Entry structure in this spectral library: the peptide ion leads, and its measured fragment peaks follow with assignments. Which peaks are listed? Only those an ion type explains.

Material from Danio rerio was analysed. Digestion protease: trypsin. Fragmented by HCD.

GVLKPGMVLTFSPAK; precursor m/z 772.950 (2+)
[157.098, 363] "b2"
[218.150, 93] "y2"
[242.187, 999] "a3"
[256.130, 38] "int. SPA"
[270.182, 197] "b3"
[286.123, 159] "int. PGM"
[297.193, 46] "y3-18"
[315.203, 526] "y3"
[380.267, 56] "b4-18"
[385.191, 172] "int. PGMV"
[402.236, 218] "y4"
[495.329, 50] "b5"
[498.275, 100] "int. PGMVL"
[549.305, 123] "y5"
[599.323, 61] "int. PGMVLT"
[650.354, 140] "y6"
[763.433, 105] "y7"
[764.440, 157] "parent-17(2+)"
[782.458, 31] "b8"
[862.504, 53] "y8"
[1050.565, 38] "y10"
[1147.621, 258] "y11"
Certainty: near certain

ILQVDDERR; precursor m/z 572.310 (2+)
[157.109, 40] "y1-18"
[158.093, 54] "y1-17"
[175.119, 999] "y1"
[199.181, 779] "a2"
[227.176, 308] "b2"
[288.149, 289] "y4(2+)"
[313.211, 70] "y2-18"
[314.194, 49] "y2-17"
[331.221, 276] "y2"
[343.162, 53] "int. QVD"
[345.663, 43] "y5(2+)"
[355.235, 303] "b3"
[395.197, 92] "y6(2+)"
[443.236, 116] "y3-17"
[450.222, 126] "y7-18(2+)"
[450.714, 233] "y7-17(2+)"
[458.189, 44] "int. QVDD"
[459.226, 328] "y7(2+)"
[507.258, 44] "y8-17(2+)"
[515.769, 699] "y8(2+)"
[557.282, 68] "y4-18"
[558.262, 96] "y4-17"
[563.307, 50] "parent-18(2+)"
[563.802, 131] "parent-17(2+)"
[672.308, 88] "y5-18"
[673.292, 243] "y5-17"
[690.317, 116] "y5"
[771.375, 91] "y6-18"
[772.361, 294] "y6-17"
[789.387, 155] "y6"
[899.435, 121] "y7-18"
[900.422, 341] "y7-17"
[917.445, 142] "y7"
[969.502, 81] "b8"
[1013.506, 134] "y8-17"
Certainty: near certain

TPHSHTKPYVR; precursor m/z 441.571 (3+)
[175.119, 198] "y1"
[199.109, 124] "b2"
[225.099, 240] "int. HS"
[267.656, 275] "y4(2+)"
[280.633, 93] "b5(2+)"
[407.889, 265] "y10(3+)"
[437.252, 199] "y3"
[534.304, 999] "y4"
[553.800, 152] "y9-18(2+)"
[562.803, 240] "y9(2+)"
[763.449, 130] "y6"
[900.504, 115] "y7"
Certainty: near certain